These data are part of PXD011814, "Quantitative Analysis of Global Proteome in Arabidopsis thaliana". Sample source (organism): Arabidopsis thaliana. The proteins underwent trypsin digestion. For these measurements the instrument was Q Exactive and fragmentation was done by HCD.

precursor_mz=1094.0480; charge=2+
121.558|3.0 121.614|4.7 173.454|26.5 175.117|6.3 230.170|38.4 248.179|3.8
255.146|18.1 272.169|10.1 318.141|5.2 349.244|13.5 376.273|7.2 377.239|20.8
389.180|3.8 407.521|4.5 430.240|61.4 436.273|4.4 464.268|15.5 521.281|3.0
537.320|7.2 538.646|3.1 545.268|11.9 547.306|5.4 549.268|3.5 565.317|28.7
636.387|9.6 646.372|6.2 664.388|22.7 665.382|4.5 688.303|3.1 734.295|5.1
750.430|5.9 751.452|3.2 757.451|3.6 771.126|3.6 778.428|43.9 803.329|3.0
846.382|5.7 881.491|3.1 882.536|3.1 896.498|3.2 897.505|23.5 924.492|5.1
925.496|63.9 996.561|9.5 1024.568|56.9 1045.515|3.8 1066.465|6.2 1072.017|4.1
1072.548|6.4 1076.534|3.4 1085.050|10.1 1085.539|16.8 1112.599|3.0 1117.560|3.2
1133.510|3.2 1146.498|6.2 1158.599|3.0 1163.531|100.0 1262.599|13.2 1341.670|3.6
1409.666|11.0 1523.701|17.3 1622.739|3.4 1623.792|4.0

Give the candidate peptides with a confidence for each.
[+229.1629]-FSTVNFVPGYATEDSAPR
ID confidence: 0.99

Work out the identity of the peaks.
y1 at 175.117 | tag ion at 230.170 | y2-NH3 at 255.146 | y2 at 272.169 | a1 at 349.244 | b1 at 377.239 | int. PGYA at 389.180 | y4 at 430.240 | a2 at 436.273 | b2 at 464.268 | a3 at 537.320 | y5 at 545.268 | b3-H2O at 547.306 | b3 at 565.317 | a4 at 636.387 | b4-H2O at 646.372 | b4 at 664.388 | a5 at 750.430 | b5 at 778.428 | y8 at 846.382 | a6 at 897.505 | b6 at 925.496 | b7 at 1024.568 | y10 at 1066.465 | prec-H2O++ at 1085.050 | prec-NH3++ at 1085.539 | y11-NH3 at 1146.498 | y11 at 1163.531 | y12 at 1262.599 | y13 at 1409.666 | y14 at 1523.701

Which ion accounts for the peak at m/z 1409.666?
The peak at m/z 1409.666 comes from y13, that is, the last 13 residues (FVPGYATEDSAPR), charge 1+.

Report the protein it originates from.
Receptor-like protein kinase HERK 1 (HERK1, Q9LX66), residues 243 to 260; number of other genes with the same peptide: 3.

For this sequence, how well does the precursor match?
The expected m/z is 1094.0496, making the error -1.5 ppm.

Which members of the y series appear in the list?
y1, y2, y4, y5, y8, y10, y11, y12, y13 and y14.